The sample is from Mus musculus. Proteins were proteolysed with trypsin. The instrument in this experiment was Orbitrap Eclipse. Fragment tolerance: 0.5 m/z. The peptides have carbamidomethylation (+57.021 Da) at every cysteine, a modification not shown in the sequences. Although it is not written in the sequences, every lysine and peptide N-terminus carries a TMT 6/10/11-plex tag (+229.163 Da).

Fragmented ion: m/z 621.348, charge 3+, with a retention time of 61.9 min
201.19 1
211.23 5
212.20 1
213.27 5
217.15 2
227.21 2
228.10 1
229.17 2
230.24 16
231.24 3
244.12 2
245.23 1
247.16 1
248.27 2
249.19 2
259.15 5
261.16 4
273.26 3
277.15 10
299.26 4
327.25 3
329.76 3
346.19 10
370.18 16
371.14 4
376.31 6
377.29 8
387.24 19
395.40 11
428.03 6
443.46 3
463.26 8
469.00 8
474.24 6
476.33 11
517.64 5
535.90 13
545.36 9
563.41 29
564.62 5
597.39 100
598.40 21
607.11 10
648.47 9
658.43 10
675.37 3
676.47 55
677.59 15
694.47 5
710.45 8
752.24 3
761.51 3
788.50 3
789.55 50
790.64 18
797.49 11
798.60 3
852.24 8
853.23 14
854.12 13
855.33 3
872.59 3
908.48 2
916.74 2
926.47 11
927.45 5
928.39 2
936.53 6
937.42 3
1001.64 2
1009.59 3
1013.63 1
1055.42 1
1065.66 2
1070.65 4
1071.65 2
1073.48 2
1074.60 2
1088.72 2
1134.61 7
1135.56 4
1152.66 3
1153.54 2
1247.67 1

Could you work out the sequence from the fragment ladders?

A neutral mass of 1861.022 Da follows from the precursor at m/z 621.348 with charge 3+.

y ions read from the C-terminal end; the starting point is water plus a proton (19.018):
y? 387.24: +368.22 = residues left unassigned
y? 597.39: +210.15 = perhaps L/I + P (order unknown)
y? 710.45: +113.06 = L/I
y? 797.49: +87.04 = S
y? 926.47: +128.98 = E
y? 1073.48: +147.01 = perhaps F, or M(+15.99)
MH+ exceeds the last y ion by 788.55, corresponding to residues left unassigned

b-ion ladder, read starting at the N-terminus, from a single proton (1.007):
b1 377.29: +376.28 = F with the terminal +229.16
b2 476.33: +99.04 = V
b3 563.41: +87.08 = S
b4 676.47: +113.06 = L/I
b5 789.55: +113.08 = L/I
b6 936.53: +146.98 = perhaps F, or M(+15.99)
b7 1065.66: +129.13 = E
b8 1152.66: +87.00 = S

So far the sequence reads FVSLL<146.98>ESL<210.15><368.22>, with masses in place of the unread parts. I and L are not distinguished.

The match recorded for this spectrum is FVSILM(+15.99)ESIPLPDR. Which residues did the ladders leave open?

Gap 146.98 -> M(+15.99) (147.035)
Gap 210.15 -> PL (210.137)
Gap 368.22 -> PDR (368.181)
Total: 1861.022 Da calculated, 1861.022 Da from the precursor.

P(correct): 99%
Fragment annotation:
* 299.26 = y5 2+
* 370.18 = y3-NH3
* 371.14 = y3-NH3 isotope
* 377.29 = b1
* 387.24 = y3
* 395.40 = b5 2+
* 476.33 = b2
* 545.36 = b3-H2O
* 563.41 = b3
* 597.39 = y5
* 598.40 = y5 isotope
* 648.47 = a4
* 658.43 = b4-H2O
* 676.47 = b4
* 677.59 = b4 isotope
* 710.45 = y6
* 761.51 = a5
* 789.55 = b5
* 790.64 = b5 isotope
* 797.49 = y7
* 798.60 = y7 isotope
* 926.47 = y8
* 927.45 = y8 isotope
* 936.53 = b6
* 937.42 = b6 isotope
* 1065.66 = b7
* 1073.48 = y9
* 1074.60 = y9 isotope
* 1134.61 = b8-H2O
* 1135.56 = b8-H2O isotope
* 1152.66 = b8
* 1153.54 = b8 isotope